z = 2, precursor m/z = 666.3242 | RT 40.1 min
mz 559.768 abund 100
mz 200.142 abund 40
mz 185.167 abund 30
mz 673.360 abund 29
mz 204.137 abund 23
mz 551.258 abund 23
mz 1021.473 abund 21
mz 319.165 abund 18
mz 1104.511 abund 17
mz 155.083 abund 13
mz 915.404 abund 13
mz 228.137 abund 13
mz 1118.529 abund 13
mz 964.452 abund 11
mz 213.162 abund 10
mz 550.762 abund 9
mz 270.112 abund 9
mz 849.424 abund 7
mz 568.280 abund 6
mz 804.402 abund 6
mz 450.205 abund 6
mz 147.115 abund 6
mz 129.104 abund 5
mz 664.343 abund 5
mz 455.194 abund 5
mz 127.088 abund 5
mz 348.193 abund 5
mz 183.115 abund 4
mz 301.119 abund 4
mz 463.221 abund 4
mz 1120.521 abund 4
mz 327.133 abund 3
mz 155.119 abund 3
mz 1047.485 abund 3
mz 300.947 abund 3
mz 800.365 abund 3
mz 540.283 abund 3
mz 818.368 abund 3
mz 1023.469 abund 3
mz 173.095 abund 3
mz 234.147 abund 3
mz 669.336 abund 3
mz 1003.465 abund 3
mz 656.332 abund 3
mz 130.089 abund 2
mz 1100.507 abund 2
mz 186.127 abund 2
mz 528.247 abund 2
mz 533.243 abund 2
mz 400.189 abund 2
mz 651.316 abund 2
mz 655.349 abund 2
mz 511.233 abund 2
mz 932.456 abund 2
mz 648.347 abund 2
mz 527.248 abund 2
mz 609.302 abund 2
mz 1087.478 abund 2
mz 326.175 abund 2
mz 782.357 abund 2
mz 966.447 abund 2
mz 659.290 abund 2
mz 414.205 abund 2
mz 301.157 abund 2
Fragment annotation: 129.104 y1-H2O, 130.089 y1-NH3, 147.115 y1, 200.142 a2, 228.137 b2, 234.147 y2, 301.119 internal GDQ, 326.175 internal PLD, 348.193 y3, 400.189 b4, 414.205 internal LGDQ, 463.221 y4, 528.247 b5, 609.302 y11++, 655.349 y6-H2O, 656.332 y6-NH3, 659.290 b6, 673.360 y6, 804.402 y7, 932.456 y8, 966.447 b9-H2O, 1047.485 y9, 1087.478 y10-NH3, 1104.511 y10
Proposed sequence: NLGDQMPLDNSK
Confidence: 99%
Not ruled out: none close
Share of listed intensity explained: 29%; Taxon: Leuconostoc gelidum; Precursor neutral mass: 1330.634 Da; Residues whose order the peaks leave open: P7-L8

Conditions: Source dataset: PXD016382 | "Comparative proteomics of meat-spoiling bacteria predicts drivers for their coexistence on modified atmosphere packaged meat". The proteins had been digested by trypsin. MS instrument: Q Exactive HF-X | fragmentation: HCD.